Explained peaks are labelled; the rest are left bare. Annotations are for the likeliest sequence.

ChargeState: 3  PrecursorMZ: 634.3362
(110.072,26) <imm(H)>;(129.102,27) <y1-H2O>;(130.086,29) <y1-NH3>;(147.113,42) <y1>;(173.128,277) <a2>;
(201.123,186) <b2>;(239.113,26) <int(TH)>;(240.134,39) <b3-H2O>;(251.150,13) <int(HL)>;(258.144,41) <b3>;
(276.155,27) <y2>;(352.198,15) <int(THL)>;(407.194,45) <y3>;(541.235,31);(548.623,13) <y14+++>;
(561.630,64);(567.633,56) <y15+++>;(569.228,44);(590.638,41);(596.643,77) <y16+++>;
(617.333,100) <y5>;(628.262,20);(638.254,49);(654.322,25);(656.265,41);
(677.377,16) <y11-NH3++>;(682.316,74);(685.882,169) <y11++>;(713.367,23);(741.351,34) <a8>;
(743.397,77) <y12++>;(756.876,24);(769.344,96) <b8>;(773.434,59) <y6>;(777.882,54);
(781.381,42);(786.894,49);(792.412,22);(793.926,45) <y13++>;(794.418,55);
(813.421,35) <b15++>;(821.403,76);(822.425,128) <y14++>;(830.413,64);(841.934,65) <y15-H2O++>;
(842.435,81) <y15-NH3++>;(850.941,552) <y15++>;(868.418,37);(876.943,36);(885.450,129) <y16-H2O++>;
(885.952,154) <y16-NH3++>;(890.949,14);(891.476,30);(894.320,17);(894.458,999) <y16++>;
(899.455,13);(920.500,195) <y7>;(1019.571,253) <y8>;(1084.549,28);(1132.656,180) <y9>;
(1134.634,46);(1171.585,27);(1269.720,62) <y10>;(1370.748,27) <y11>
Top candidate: ISGGTDTHLVFRPLMEK
Confidence: 99%
Modifications: none
Theoretical neutral mass: 1899.9877 Da
Cleavages seen: 15 of 16
Protein: U3 small nucleolar RNA-associated protein 4 homolog (UTP4, Q969X6)
Protein's organism: Homo sapiens
Residues whose order the peaks leave open: P13-L14

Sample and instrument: Organism of origin: Homo sapiens. Fragmentation was carried out by HCD.